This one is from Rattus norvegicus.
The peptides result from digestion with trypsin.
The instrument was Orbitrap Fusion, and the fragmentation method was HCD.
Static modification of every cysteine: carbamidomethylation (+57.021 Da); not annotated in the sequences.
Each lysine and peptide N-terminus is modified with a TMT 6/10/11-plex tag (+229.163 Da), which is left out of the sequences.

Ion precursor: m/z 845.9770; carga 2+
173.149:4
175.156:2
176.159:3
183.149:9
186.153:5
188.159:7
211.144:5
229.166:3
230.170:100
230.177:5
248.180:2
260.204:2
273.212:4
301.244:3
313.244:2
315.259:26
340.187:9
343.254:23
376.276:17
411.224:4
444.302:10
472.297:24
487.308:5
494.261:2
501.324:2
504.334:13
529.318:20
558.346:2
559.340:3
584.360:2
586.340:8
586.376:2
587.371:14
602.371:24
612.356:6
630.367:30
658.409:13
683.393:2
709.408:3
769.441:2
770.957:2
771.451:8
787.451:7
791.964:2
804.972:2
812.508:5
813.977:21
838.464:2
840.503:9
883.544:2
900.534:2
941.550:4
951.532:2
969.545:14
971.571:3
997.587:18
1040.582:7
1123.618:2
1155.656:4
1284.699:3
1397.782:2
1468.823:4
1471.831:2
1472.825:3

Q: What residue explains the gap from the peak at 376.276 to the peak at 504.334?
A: Peak-to-peak difference 128.058; matches glutamine (Q), residue mass 128.059.

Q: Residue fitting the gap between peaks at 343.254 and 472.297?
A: The residue mass of glutamate (E) is 129.043, which matches the gap of 129.043.

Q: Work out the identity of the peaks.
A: 230.170 is intact tag | 315.259 is a1 | 340.187 is int(PLE) | 343.254 is b1 | 376.276 is y1 | 411.224 is int(PLEA) | 444.302 is a2 | 472.297 is b2 | 487.308 is y2-17 | 501.324 is a3 | 504.334 is y2 | 529.318 is b3 | 587.371 is y3-64 | 602.371 is a4 | 612.356 is b4-18 | 630.367 is b4 | 658.409 is y4-64 | 709.408 is b5-18 | 787.451 is y5-64 | 812.508 is a6 | 813.977 is p-64^2+ | 840.503 is b6 | 900.534 is y6-64 | 941.550 is a7 | 951.532 is b7-18 | 969.545 is b7 | 997.587 is y7-64 | 1040.582 is b8 | 1123.618 is b9-64 | 1155.656 is y9-64 | 1284.699 is y10-64

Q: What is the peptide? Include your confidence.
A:
- IEGTPLEAM[Oxidation]QK (99%)

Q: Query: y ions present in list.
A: y1 and y2.

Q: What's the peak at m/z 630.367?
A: The ion b4 gives the peak at m/z 630.367; it corresponds to the first 4 residues (IEGT), charge 1+.

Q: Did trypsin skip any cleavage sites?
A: No, none.

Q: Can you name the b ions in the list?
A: b1, b2, b3, b4, b6, b7 and b8.